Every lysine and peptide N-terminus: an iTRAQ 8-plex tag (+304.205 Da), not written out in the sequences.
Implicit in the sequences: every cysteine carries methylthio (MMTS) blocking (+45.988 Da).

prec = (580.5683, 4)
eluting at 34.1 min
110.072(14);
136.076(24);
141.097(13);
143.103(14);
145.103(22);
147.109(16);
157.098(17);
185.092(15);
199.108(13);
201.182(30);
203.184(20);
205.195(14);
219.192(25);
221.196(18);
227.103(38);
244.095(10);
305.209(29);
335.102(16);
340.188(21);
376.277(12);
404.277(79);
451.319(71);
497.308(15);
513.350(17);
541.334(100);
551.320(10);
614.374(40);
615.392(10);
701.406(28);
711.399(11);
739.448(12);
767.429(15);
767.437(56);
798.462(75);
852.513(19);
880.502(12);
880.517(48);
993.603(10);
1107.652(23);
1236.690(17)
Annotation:
mz,ion
451.319,y1 +K
614.374,y2 +Y
701.406,y3 +S
798.462,y4 +P
404.277,b1 +V
541.334,b2 +H
767.437,b4 +PE
880.517,b5 +I
993.603,b6 +I
497.308,b6 2+
1107.652,b7 +N
1236.690,b8 +E
513.350,a2
157.098,internal PS-CO
185.092,internal PS
199.108,internal PE-CO
227.103,internal PE
340.188,internal PEI
110.072,immonium H
136.076,immonium Y
305.209,intact tag
Sequence: VHPEIINENGNPSYK - firm
Share of listed intensity explained: 71%; Backbone bonds with an ion: 11 of 14; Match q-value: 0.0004; Protein: Thioredoxin domain-containing protein 12 (TXNDC12, O95881); Measured neutral mass: 2318.244 Da; Order not fixed by the main ion series: P3-E4, N9-N11

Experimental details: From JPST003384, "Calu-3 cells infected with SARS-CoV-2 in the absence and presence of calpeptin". Taxon: Homo sapiens. Recorded for this sample: strain: Calu-3; material: cells. For digestion, trypsin was used. Instrument of acquisition: TripleTOF 5600.